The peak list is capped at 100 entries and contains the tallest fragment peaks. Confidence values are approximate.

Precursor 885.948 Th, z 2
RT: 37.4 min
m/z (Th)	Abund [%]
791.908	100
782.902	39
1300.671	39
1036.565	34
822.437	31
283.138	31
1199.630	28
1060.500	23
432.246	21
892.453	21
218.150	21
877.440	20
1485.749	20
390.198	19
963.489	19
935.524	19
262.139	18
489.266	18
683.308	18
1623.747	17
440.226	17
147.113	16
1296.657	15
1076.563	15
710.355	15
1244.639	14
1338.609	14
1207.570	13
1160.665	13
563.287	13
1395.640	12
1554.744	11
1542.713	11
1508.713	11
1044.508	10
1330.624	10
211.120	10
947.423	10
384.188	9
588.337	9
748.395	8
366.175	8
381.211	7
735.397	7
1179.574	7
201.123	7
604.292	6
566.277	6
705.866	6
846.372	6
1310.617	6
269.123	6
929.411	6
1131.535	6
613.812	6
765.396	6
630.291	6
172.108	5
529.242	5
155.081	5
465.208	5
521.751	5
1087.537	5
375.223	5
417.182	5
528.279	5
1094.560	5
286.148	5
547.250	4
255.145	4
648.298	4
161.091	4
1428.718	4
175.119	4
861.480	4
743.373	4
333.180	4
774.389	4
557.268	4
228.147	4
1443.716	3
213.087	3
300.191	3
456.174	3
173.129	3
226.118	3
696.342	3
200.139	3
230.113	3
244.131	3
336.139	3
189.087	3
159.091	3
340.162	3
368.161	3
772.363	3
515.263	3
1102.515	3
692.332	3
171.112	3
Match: TSPGQTYTLSFVVGDAK
P(correct): 0.99
Alternative assignments: none found
Modified residues: none | Elemental formula: C79H123N19O27 | Monoisotopic mass: 1769.8836 Da | Measured neutral mass: 1769.881 Da | Residues whose order the peaks leave open: T1-S2
Fragment annotation:
mz,ion
147.113,y1
155.081,int. PG
161.091,a2
189.087,b2
200.139,y2-H2O
201.123,y2-NH3
218.150,y2
230.113,int. QT
283.138,int. PGQ
333.180,y3
384.188,int. PGQT
390.198,y4
489.266,y5
547.250,int. PGQTY
588.337,y6
648.298,int. PGQTYT
705.866,y13-H2O²⁺
735.397,y7
743.373,y14²⁺
782.902,y15-H2O²⁺
791.908,y15²⁺
822.437,y8
877.440,precursor-NH3²⁺
935.524,y9
1036.565,y10
1199.630,y11
1300.671,y12
1428.718,y13
1485.749,y14
Probably co-isolated: VAGTFGYLAPEYAVTGR (2+), giving b2 171.112, y1 175.119, y8 892.453, y9 963.489, y12 1296.657, y13 1443.716

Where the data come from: Sample from Arabidopsis thaliana. Experimental condition: strain: PSB-D; material: cell suspension culture. Peptides were produced with trypsin as the protease. MS used: Q Exactive.